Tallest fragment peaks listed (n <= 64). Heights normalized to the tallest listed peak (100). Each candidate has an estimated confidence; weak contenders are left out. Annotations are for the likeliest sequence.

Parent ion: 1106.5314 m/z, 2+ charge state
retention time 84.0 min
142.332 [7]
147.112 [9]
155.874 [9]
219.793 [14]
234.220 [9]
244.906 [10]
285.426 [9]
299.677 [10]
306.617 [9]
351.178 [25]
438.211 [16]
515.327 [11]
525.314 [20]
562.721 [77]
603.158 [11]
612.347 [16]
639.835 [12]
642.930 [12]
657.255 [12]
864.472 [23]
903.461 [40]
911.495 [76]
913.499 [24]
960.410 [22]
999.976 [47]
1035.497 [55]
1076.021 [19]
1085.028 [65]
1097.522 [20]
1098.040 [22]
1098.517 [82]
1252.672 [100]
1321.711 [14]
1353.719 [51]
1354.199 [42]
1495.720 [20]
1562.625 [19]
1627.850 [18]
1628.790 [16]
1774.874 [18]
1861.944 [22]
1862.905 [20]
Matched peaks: 1252.672: y11; 1035.497: y18^2+; 1353.719: y12; 999.976: y17^2+; 351.178: b3; 913.499: y8; 960.410: b8; 1098.040: prec-NH3^2+; 1495.720: y13-H2O; 1097.522: prec-H2O^2+; 525.314: y4; 1774.874: y15; 612.347: y5; 438.211: b4; 147.112: y1
Leading candidate: [Carbamyl]-VAHSFNC[Carbamidomethyl]TPIEGMLSHQLK (very strong)
Formula: C95H150N28O29S2 | Monoisotopic mass: 2211.0565 Da | Bonds covered: 10 of 18 | Source protein: Proliferation-associated protein 2G4 (PA2G4, Q9UQ80) | Protein positions: 173-191

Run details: The biological material was derived from Homo sapiens. Sample conditions: strain: NB4; material: cells; medium: RPMI-1640; method: label-free nanoLC-MS/MS, Q Exactive, Top10 HCD. Proteolysis was carried out with trypsin. Peptide fragmentation: HCD.